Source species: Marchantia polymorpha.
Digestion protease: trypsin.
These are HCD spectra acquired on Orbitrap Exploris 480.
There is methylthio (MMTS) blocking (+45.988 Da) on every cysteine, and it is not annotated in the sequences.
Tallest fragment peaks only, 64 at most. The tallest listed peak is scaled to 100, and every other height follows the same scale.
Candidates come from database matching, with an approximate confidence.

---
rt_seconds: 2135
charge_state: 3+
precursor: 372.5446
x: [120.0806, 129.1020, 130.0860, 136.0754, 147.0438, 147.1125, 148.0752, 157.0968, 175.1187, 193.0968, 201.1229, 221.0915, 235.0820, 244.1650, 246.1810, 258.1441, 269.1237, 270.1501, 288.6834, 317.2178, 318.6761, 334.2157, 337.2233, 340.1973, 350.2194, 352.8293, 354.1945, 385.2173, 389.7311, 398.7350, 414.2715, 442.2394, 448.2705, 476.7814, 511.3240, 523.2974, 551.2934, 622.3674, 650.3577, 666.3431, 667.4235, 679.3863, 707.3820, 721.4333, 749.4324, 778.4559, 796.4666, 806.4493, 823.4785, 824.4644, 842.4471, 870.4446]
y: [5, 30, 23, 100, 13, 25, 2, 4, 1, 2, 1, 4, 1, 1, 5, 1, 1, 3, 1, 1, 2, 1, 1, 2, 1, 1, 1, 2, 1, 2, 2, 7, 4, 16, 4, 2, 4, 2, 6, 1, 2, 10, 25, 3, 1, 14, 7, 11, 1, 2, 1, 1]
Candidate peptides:
  YGVERPPAVK | 99%
Chemical formula: C51H82N14O14
Theoretical neutral mass: 1114.6135 Da
Precursor mass error: -1.4 ppm
Matched intensity: 71%
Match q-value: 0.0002
Protein match: Uncharacterized protein (AXG93_203s1140, A0A176VIS7)
Location: 211-220
Protein's organism: Marchantia polymorpha
Precursor neutral mass: 1114.612 Da
Ions assigned: 129.1020 y1-H2O; 130.0860 y1-NH3; 136.0754 immonium Y; 147.1125 y1; 157.0968 int. GV; 193.0968 a2; 221.0915 b2; 246.1810 y2; 317.2178 y3; 334.2157 y6++; 385.2173 int. VER; 389.7311 y7-H2O++; 398.7350 y7++; 414.2715 y4; 442.2394 int. GVER; 448.2705 y8++; 476.7814 y9++; 511.3240 y5; 667.4235 y6; 778.4559 y7-H2O; 796.4666 y7; 842.4471 a8; 870.4446 b8